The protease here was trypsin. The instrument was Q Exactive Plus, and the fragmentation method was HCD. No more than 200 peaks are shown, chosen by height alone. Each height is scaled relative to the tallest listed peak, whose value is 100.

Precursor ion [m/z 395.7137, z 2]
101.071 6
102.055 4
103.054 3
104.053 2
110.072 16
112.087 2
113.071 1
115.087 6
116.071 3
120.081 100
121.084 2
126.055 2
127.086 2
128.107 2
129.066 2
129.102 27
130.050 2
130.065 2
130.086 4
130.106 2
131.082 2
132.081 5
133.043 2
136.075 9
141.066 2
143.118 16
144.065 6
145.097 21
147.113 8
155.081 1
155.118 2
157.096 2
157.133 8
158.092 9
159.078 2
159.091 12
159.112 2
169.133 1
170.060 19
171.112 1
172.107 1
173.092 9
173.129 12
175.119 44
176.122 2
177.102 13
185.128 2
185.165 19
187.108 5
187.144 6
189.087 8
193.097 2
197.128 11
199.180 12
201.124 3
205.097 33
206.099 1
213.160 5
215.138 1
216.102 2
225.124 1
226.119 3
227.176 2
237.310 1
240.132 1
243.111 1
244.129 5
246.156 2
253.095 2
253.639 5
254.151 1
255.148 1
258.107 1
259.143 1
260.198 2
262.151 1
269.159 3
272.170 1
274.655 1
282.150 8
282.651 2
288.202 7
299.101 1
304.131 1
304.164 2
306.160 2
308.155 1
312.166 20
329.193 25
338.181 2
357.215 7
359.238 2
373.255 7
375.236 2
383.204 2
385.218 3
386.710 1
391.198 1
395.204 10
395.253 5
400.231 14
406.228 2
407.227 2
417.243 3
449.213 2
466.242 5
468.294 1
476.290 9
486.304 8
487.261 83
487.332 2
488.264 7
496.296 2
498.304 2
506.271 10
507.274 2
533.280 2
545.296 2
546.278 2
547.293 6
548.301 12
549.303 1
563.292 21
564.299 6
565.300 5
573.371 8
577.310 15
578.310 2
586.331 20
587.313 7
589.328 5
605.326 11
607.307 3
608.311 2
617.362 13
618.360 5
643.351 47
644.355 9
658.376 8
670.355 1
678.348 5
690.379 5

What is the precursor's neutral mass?
789.413 Da; that is (m/z − 1.00728) times 2.

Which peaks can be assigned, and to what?
112.09	immonium R-NH3
120.08	immonium F
121.08	immonium F M+1
127.09	PG-CO internal
129.10	GV-CO internal
155.08	PG internal
157.10	GV internal
158.09	y1-NH3+
159.11	VS-CO internal
175.12	y1+
176.12	y1+ M+1
177.10	a2+
187.11	VS internal
205.10	b2+
206.10	b2+ M+1
226.12	APG internal
244.13	GVS internal
304.16	b3+
312.17	y3-NH3+
329.19	y3+
383.20	y4-NH3+
386.71	p-H2O++
391.20	b4+
400.23	y4+
487.26	y5+
488.26	y5+ M+1
586.33	y6+
643.35	y7+
644.36	y7+ M+1

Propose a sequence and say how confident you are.
FGVSAPGR (99%)

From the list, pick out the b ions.
b2, b3 and b4.